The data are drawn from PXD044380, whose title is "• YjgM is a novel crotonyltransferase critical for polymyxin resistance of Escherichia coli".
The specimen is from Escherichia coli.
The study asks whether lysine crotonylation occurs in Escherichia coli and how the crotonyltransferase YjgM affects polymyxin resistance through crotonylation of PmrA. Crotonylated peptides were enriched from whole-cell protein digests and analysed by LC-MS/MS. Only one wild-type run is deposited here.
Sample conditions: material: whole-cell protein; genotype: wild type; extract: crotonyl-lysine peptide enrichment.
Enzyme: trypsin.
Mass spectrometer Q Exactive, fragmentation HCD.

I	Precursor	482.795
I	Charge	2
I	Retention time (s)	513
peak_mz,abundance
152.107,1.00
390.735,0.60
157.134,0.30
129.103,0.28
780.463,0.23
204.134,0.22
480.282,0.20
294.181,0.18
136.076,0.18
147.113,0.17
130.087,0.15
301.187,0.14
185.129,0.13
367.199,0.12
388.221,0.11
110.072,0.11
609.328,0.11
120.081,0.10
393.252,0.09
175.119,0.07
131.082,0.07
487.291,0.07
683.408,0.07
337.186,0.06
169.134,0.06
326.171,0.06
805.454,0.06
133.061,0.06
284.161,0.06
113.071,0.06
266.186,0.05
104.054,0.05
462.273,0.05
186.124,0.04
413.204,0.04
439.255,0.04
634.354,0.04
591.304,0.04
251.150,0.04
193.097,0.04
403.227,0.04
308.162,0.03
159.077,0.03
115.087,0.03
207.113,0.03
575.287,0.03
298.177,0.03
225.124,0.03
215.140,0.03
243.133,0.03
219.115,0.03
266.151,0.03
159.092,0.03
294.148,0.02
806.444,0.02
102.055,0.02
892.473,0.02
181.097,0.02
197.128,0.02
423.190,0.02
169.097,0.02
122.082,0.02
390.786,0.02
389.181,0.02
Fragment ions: 147.113 = y1 +K | 204.134 = y2 +G | 301.187 = y3 +P | 388.221 = y4 +S | 487.291 = y5 +V | 683.408 = y6 +K[Crotonyl] | 780.463 = y7 +P | 390.735 = y7 2+ | 185.129 = b2 +LA | 129.103 = y1-H2O | 130.087 = y1-NH3 | 186.124 = y2-H2O | 284.161 = y3-NH3 | 157.134 = a2 | 393.252 = int(PK[Crotonyl]V) | 480.282 = int(PK[Crotonyl]VS) | 634.354 = int(PK[Crotonyl]VSPG)
Best match: LAPK[Crotonyl]VSPGK
Confidence: 99%
Modified residues: crotonylation on K4; Formula: C45H77N11O12; Monoisotopic mass: 963.5753 Da; Backbone bonds with an ion: 7 of 8; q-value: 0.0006; From protein: Phosphatidate cytidylyltransferase (cdsA, P0ABG2); Residues: 180-188; Taxon: Escherichia coli; Measured neutral mass: 963.575 Da; Residues the ladder does not order: L1-A2